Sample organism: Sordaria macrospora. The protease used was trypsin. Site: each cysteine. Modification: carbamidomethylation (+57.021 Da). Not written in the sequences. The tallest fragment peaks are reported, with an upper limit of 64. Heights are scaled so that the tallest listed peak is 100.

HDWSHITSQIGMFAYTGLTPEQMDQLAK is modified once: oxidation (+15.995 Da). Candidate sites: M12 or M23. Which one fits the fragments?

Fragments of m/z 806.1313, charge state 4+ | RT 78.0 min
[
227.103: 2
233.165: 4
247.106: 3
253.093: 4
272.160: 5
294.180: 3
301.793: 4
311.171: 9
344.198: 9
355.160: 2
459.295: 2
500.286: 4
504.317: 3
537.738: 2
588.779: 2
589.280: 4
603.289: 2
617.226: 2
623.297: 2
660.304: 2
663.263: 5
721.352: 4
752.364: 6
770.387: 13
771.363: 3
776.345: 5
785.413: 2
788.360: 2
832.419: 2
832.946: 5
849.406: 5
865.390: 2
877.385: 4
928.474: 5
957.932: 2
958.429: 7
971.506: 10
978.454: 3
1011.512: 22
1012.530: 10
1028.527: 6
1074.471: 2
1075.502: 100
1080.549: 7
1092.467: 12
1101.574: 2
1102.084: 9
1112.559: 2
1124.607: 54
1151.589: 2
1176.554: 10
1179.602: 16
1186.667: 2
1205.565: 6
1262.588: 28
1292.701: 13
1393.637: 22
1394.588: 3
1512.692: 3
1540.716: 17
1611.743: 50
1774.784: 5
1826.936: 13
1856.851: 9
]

Fits M23, not M12: y9 at 1075.502, b12 at 1393.637 and b14 at 1611.743. The modified site is M23, giving HDWSHITSQIGMFAYTGLTPEQM[+15.9949]DQLAK.

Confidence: confident, 99%
Peak labels:
- int. PE, 227.10
- b2, 253.09
- int. TGL, 272.16
- int. PEQ, 355.16
- y4, 459.30
- b9-H2O^2, 537.74
- y10^2, 588.78
- b10^2, 603.29
- int. PEQM[+15.9949]D, 617.23
- b11-NH3^2, 623.30
- b5, 663.26
- y6, 721.35
- b6, 776.35
- y7-CH4SO, 785.41
- y15-H2O^2, 832.42
- y7, 849.41
- b7, 877.39
- b17-H2O^2, 957.93
- b17-NH3^2, 958.43
- y8, 978.45
- y9-CH4SO, 1011.51
- b9-H2O, 1074.47
- y9, 1075.50
- b9, 1092.47
- y10-CH4SO, 1112.56
- y10, 1176.55
- b10, 1205.57
- b11, 1262.59
- b12, 1393.64
- a13, 1512.69
- b13, 1540.72
- b14, 1611.74
- b15, 1774.78
Probable second peptide in the scan: HLGFDSIPVNVIPVTQAQPVER, 3+, precursor 806.10. Ions: b7 770.39, b10 1080.55, y10 1124.61, b12 1292.70